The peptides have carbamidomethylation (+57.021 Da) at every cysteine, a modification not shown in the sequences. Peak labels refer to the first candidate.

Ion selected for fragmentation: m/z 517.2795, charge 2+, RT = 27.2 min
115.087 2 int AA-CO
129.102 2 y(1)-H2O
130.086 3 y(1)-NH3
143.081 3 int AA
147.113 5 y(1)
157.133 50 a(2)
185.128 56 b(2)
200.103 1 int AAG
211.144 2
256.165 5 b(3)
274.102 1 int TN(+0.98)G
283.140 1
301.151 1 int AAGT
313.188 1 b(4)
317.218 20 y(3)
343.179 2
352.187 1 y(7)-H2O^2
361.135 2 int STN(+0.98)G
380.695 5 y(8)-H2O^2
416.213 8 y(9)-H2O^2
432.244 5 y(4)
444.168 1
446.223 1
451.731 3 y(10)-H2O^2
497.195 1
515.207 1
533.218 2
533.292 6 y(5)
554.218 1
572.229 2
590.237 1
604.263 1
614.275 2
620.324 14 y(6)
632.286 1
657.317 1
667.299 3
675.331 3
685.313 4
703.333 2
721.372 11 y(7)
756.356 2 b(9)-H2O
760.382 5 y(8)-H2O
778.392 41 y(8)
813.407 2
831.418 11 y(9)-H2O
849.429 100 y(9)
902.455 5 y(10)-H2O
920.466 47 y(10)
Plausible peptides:
1) IAAGTSTN(+0.98)GIK: very strong
Modifications: deamidation on N8 | Matched intensity: 92% | Bonds covered: 9 of 10 | From protein: N(4)-(beta-N-acetylglucosaminyl)-L-asparaginase (AGA, P20933) | Observed mass: 1032.544 Da | Order taken from the database: G9-I10

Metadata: Derived from Homo sapiens. Fragmentation used: HCD.